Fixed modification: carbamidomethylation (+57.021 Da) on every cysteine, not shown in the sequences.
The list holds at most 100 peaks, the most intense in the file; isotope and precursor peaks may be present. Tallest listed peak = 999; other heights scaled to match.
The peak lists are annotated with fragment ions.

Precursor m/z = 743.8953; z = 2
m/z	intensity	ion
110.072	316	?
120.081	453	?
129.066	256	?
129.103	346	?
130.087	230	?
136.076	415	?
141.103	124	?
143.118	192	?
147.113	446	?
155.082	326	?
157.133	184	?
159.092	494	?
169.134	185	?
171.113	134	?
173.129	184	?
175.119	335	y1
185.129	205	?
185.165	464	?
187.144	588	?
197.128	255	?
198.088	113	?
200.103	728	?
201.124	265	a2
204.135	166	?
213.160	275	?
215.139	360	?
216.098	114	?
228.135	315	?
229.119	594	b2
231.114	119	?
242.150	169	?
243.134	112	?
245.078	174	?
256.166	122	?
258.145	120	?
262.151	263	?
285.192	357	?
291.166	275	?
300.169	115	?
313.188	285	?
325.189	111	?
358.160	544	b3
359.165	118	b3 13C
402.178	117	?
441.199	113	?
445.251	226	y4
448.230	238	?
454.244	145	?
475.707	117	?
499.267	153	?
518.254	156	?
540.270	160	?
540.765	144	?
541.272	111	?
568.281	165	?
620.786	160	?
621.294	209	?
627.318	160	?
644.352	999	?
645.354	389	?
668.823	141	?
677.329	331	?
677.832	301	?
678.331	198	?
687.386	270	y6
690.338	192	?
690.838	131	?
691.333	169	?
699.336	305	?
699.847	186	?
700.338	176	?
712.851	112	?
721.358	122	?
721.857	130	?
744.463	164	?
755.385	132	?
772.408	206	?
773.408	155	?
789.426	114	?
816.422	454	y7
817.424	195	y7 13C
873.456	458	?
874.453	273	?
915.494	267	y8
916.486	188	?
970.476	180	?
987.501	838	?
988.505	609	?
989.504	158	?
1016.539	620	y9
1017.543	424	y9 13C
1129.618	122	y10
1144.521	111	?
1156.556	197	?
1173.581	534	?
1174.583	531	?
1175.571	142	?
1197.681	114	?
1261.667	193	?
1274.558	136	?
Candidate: IDEITVELEAAQR (prob. 99%)
Calculated monoisotopic mass: 1485.7675 Da
Error: +5.8 ppm
Share of listed intensity explained: 17%
Bond coverage: 8 of 12
Precursor neutral mass: 1485.776 Da
Order taken from the database: I1-D2, L8-E9, A10-Q12
Probable co-eluting peptide: AGALWNTQPVWSR (2+), giving b2 at 129.07; b3 at 200.10; y2 at 262.15; b4 at 313.19; y3 at 448.23; b5 at 499.27; y5 at 644.35; y6 at 772.41; y7 at 873.46; y8 at 987.50; y9 at 1173.58

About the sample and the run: Digest: trypsin. Fragmentation: HCD.